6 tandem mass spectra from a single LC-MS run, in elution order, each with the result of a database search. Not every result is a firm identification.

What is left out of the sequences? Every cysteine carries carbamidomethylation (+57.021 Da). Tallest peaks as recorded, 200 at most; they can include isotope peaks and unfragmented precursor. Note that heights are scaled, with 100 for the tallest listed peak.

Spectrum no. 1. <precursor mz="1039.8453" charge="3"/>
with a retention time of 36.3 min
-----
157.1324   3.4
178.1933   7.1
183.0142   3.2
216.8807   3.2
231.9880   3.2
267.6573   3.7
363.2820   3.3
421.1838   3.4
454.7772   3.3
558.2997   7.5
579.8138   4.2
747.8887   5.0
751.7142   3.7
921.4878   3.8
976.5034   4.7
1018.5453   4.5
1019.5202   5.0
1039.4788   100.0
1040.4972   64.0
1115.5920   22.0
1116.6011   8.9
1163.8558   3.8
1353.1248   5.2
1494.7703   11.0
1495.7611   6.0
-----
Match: AIASASASASGPCVHQQPPGQPPPPQLSSHR
Estimated confidence: toss-up, 60%
Runners-up: -
Assignments:
a2: 157.1324
y10²⁺: 558.2997
y14²⁺: 747.8887
y8: 921.4878
y9: 1018.5453
y10: 1115.5920
y10 M+1: 1116.6011
y14: 1494.7703
y14 M+1: 1495.7611

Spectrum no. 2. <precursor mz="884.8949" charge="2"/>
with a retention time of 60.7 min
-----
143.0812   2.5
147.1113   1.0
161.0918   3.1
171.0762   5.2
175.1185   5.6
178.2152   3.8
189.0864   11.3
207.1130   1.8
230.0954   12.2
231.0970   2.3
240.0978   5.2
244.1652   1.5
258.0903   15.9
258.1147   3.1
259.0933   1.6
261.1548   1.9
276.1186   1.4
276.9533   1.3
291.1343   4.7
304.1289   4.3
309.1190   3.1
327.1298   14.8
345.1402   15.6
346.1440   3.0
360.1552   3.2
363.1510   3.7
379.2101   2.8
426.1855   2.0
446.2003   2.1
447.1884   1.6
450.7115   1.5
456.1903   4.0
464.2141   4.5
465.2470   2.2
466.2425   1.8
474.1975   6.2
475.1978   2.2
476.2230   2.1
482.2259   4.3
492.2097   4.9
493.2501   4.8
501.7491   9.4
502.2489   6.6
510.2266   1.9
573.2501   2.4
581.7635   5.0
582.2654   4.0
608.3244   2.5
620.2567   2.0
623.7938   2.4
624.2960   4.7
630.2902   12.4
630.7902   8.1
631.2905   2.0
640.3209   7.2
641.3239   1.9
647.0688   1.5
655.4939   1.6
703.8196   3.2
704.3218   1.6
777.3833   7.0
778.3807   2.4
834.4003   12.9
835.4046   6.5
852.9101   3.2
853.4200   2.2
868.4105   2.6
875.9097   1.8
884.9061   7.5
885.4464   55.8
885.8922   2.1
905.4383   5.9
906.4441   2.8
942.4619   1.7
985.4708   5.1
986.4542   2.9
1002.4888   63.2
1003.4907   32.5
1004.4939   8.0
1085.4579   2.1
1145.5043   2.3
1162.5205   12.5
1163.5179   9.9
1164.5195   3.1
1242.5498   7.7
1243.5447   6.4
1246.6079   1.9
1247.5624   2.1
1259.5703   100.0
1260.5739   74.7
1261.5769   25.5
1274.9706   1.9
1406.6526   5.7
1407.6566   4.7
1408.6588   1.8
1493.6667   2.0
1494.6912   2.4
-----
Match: STSSFPCPAGHFNGFR
Estimated confidence: near certain, 99%
Runners-up: -
Assignments:
a2: 161.0918
b2-H2O: 171.0762
y1: 175.1185
b2: 189.0864
int(PC-CO): 230.0954
int(PC-CO) M+1: 231.0970
int(PC): 258.0903
int(PC) M+1: 259.0933
b3: 276.1186
b4-H2O: 345.1402
b4-H2O M+1: 346.1440
b4: 363.1510
y3: 379.2101
y4-NH3: 476.2230
b5-H2O: 492.2097
y4: 493.2501
y9²⁺: 501.7491
y9²⁺ M+1: 502.2489
y10-NH3²⁺: 573.2501
y10²⁺: 581.7635
y10²⁺ M+1: 582.2654
int(PCPAGH): 620.2567
y11²⁺: 630.2902
y11²⁺ M+1: 630.7902
y11²⁺ M+2: 631.2905
y5: 640.3209
y5 M+1: 641.3239
y12²⁺: 703.8196
y12²⁺ M+1: 704.3218
y6: 777.3833
y6 M+1: 778.3807
y7: 834.4003
y7 M+1: 835.4046
y8: 905.4383
y8 M+1: 906.4441
y9-NH3: 985.4708
y9: 1002.4888
y9 M+1: 1003.4907
y9 M+2: 1004.4939
y10-NH3: 1145.5043
y10: 1162.5205
y10 M+1: 1163.5179
y10 M+2: 1164.5195
y11-NH3: 1242.5498
y11-NH3 M+1: 1243.5447
y11: 1259.5703
y11 M+1: 1260.5739
y11 M+2: 1261.5769
y12: 1406.6526
y12 M+1: 1407.6566
y12 M+2: 1408.6588
y13: 1493.6667

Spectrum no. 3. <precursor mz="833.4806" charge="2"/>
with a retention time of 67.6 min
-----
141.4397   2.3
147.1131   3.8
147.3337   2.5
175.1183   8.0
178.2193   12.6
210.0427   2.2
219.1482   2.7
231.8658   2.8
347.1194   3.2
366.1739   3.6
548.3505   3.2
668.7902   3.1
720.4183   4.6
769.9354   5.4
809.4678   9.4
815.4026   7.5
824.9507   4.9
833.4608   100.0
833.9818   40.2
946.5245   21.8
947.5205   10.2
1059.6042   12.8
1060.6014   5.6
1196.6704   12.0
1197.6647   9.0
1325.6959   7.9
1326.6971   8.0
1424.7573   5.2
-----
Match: KLVEHLHNFILFR
Estimated confidence: near certain, 99%
Runners-up: -
Assignments:
y1: 175.1183
int(VEH): 366.1739
y4: 548.3505
y6: 809.4678
parent-NH3²⁺: 824.9507
y7: 946.5245
y7 M+1: 947.5205
y8: 1059.6042
y8 M+1: 1060.6014
y9: 1196.6704
y9 M+1: 1197.6647
y10: 1325.6959
y10 M+1: 1326.6971
y11: 1424.7573

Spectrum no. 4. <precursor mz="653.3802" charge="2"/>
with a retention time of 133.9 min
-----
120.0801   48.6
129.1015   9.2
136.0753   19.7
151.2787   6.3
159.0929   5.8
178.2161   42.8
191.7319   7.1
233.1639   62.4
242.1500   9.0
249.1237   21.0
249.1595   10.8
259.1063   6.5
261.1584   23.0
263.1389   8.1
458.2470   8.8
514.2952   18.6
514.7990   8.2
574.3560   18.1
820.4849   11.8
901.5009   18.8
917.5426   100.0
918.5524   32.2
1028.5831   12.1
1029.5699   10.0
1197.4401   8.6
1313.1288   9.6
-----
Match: FLQPFVNLLSK
Estimated confidence: very likely, 90%
Runners-up: -
Assignments:
immonium F: 120.0801
y1-H2O: 129.1015
a2: 233.1639
int(LQ): 242.1500
b2: 261.1584
y9-H2O²⁺: 514.2952
y9-H2O²⁺ M+1: 514.7990
y5: 574.3560
y7: 820.4849
y8: 917.5426
y8 M+1: 918.5524
y9-NH3: 1028.5831

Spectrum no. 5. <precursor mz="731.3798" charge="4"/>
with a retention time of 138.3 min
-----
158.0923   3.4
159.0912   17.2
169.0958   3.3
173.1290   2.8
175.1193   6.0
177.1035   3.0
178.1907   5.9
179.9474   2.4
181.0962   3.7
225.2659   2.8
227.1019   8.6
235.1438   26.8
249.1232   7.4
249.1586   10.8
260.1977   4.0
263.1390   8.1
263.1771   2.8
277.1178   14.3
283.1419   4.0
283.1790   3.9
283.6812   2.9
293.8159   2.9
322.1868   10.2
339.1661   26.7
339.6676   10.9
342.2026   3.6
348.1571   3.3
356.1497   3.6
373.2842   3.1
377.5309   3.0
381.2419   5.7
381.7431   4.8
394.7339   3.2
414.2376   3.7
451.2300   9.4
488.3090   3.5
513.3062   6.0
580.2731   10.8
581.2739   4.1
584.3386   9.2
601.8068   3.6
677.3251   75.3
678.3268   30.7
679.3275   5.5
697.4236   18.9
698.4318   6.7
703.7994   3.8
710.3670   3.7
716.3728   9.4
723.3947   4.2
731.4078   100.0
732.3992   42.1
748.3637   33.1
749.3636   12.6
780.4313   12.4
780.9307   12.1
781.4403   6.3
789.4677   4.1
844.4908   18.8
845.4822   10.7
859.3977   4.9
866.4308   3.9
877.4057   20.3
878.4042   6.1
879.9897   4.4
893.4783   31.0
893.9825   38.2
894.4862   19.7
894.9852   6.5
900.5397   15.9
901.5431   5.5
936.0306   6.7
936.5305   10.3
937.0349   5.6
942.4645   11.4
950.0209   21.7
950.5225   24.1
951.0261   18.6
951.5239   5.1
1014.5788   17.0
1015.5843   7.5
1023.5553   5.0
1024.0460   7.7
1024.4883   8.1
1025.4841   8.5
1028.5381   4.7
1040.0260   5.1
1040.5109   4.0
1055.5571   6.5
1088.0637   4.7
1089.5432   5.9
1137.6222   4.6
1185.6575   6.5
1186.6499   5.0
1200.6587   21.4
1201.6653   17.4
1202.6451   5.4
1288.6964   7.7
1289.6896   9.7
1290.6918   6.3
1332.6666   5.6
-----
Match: KGDLVAIFPPVLHGDPEIFEAPEEFR
Estimated confidence: near certain, 99%
Runners-up: -
Assignments:
y1-NH3: 158.0923
b2-NH3: 169.0958
y1: 175.1193
int(PE): 227.1019
int(FE-CO): 249.1232
int(FE): 277.1178
b3-H2O: 283.1419
y2: 322.1868
y5²⁺: 339.1661
y5²⁺ M+1: 339.6676
int(FEA): 348.1571
b4: 414.2376
y3: 451.2300
b5: 513.3062
y4: 580.2731
y4 M+1: 581.2739
b6: 584.3386
y5: 677.3251
y5 M+1: 678.3268
y5 M+2: 679.3275
b7: 697.4236
b7 M+1: 698.4318
y6: 748.3637
y6 M+1: 749.3636
b15²⁺: 780.4313
b15²⁺ M+1: 780.9307
b8: 844.4908
y7-H2O: 859.3977
y7: 877.4057
y7 M+1: 878.4042
b17²⁺: 893.4783
b17²⁺ M+1: 893.9825
b17²⁺ M+2: 894.4862
b17²⁺ M+3: 894.9852
b18²⁺: 950.0209
b18²⁺ M+1: 950.5225
b18²⁺ M+2: 951.0261
b18²⁺ M+3: 951.5239
b19²⁺: 1023.5553

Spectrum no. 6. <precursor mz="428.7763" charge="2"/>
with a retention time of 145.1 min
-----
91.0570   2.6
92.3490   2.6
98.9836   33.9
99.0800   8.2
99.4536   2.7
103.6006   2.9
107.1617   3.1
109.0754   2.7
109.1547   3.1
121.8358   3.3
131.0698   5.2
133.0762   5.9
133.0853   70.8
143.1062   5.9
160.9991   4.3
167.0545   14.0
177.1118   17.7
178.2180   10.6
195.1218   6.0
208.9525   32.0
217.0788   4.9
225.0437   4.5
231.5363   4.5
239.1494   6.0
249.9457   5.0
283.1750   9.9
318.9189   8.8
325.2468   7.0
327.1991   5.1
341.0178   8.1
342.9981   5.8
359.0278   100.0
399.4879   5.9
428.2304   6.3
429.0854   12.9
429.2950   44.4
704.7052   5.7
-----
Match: NIVAKRR
Estimated confidence: toss-up, 60%
Runners-up: -
Assignments:
b3: 327.1991

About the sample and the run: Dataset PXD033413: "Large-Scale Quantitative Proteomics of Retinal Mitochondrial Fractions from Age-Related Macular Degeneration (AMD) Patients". The sample derives from Homo sapiens. Recorded for this sample: material: retinal pigment epithelium, organelle-enriched fraction; clinical group: no AMD (Minnesota Grading System stage 1). Protease used: trypsin. The spectra were recorded on Orbitrap Fusion Lumos.